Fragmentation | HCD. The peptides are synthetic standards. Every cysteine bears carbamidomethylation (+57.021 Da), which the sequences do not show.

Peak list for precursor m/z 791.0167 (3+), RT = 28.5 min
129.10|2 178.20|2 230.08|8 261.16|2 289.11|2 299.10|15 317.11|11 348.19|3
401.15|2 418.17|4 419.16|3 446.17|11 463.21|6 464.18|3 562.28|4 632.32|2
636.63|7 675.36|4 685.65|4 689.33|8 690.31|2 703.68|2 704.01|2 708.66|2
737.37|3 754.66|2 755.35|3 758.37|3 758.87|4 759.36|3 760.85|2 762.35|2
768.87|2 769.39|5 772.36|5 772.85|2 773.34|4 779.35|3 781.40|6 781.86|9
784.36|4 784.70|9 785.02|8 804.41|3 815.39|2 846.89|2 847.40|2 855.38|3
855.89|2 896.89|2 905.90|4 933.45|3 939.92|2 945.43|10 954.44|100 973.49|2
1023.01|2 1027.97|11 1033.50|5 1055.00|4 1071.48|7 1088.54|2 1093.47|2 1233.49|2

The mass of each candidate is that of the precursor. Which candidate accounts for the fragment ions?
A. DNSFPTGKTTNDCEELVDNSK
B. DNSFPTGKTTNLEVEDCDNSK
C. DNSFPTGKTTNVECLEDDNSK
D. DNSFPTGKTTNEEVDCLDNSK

The answer is A, DNSFPTGKTTNDCEELVDNSK. Count of matched b and y ions: 16 for A, 11 for B, 11 for C and 12 for D.

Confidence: 99%
Peak assignments: y3 = 348.19, y4 = 463.21, y5 = 562.28, y6 = 675.36, y7 = 804.41, y8 = 933.45, y9 = 1093.47, y15^2+ = 855.38, y16^2+ = 905.90, y17^2+ = 954.44, y18^2+ = 1027.97, y18^3+ = 685.65, y19^2+ = 1071.48, b2 = 230.08, b3 = 317.11, b4 = 464.18, b8 = 847.40, y1-H2O = 129.10, y15-NH3^2+ = 846.89, y16-H2O^2+ = 896.89, y17-H2O^2+ = 945.43, b3-H2O = 299.10, b4-H2O = 446.17, a3 = 289.11, prec-H2O^3+ = 785.02